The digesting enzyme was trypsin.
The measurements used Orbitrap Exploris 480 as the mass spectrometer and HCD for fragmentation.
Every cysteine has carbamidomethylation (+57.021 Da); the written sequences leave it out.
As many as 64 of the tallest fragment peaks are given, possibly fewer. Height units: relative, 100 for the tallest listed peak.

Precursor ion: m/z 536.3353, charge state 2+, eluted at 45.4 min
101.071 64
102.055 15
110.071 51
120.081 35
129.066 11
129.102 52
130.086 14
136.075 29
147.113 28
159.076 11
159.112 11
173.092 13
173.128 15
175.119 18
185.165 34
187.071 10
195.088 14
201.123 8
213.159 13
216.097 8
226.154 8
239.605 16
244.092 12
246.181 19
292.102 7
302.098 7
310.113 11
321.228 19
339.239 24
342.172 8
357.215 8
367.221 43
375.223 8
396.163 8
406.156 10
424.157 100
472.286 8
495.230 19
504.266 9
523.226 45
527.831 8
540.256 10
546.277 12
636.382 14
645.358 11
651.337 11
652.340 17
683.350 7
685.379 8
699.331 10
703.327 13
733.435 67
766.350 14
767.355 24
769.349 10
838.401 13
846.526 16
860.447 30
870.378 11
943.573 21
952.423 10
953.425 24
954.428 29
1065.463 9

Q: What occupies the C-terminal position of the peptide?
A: Arginine (R).

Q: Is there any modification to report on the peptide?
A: Negative.

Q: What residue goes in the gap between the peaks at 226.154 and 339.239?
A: Delta = 113.085; match: leucine or isoleucine (L/I) (residue mass 113.084).

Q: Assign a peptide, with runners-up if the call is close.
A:
  KPLPPVPAPR	confident

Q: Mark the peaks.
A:
y1	175.12
b2	226.15
b3-H2O	321.23
b3	339.24
y7++	367.22
y9++	472.29
y6	636.38
y7	733.44
y8	846.53
y9	943.57
Likely co-fragmented peptide: HGDNVQDADFEEVK (3+, m/z 534.91): y1 147.11, b2 195.09, y2 246.18, b3 310.11, y3 375.22, b4 424.16, y4 504.27, b5 523.23, y5 651.34, y8 952.42